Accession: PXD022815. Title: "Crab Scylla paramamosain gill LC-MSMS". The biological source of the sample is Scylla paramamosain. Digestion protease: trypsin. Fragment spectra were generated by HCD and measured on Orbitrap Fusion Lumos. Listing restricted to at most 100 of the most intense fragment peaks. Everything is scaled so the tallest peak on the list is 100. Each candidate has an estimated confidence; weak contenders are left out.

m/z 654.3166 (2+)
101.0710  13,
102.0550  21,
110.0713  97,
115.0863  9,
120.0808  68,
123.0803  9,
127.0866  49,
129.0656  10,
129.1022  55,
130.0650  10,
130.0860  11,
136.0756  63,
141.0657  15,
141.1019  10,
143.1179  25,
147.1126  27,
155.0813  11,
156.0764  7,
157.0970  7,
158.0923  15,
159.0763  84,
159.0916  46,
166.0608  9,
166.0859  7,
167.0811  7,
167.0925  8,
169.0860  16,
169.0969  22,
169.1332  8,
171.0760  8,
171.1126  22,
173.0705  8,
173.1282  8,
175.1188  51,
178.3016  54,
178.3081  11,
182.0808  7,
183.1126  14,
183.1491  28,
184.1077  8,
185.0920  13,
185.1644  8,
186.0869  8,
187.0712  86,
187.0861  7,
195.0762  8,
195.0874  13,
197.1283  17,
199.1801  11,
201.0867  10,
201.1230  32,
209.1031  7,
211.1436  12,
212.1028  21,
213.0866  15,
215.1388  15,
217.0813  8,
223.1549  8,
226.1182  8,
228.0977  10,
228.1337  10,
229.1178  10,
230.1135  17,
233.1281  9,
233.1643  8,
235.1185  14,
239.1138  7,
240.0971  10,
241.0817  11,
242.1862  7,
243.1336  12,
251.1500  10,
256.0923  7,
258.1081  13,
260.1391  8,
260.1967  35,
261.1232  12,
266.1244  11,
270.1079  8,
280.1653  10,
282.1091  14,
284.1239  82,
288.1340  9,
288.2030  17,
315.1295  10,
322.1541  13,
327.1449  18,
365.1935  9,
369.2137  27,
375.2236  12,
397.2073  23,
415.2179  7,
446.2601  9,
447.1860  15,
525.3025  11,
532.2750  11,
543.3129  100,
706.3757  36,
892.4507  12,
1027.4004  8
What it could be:
1) DAAGTWYPADLK, secure, 99%
Modifications: none
Chemical formula: C60H86N14O19
Calculated mass: 1306.6194 Da
Error: -0.5 ppm
Share of listed intensity explained: 39%
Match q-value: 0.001
Neutral mass: 1306.619 Da
Peptide ends: one end was not made by the enzyme
Peaks accounted for: 543.3129 (y5); 187.0712 (b2); 159.0763 (a2); 284.1239 (internal PAD); 136.0756 (Imm-Y); 129.1022 (y1-H2O); 159.0916 (Imm-W); 706.3757 (y6); 260.1967 (y2); 147.1126 (y1); 397.2073 (internal PADL); 230.1135 (a3); 447.1860 (internal YPAD); 258.1081 (b3); 892.4507 (y7); 375.2236 (y3); 130.0860 (y1-NH3); 525.3025 (y5-H2O); 315.1295 (b4); 240.0971 (b3-H2O); 446.2601 (y4); 242.1862 (y2-H2O)